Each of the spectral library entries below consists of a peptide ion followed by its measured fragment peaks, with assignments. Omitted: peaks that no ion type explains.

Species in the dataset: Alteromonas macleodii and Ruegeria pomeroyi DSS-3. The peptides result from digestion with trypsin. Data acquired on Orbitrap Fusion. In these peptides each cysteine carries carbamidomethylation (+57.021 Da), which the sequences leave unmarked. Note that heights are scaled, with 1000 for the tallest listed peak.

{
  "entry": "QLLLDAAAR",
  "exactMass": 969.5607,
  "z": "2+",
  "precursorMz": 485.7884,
  "mz": [842.511,729.425,616.340,503.257,476.783,388.230,355.234,342.202,338.209,337.224,317.193,242.150,229.129,227.176,224.139,214.155,199.180,175.119,158.092],
  "RelativeIntensity": [88,901,739,914,258,943,100,81,86,148,99,236,123,81,426,496,152,1000,178],
  "ann": ["y8","y7","y6","y5","prec-H2O 2+","y4","b3","internal LLD","b3-NH3","b3-H2O","y3","b2","y2-NH3","internal LL","b2-H2O","a2","internal LL-CO","y1","y1-NH3"]
}
Reliability: 0.99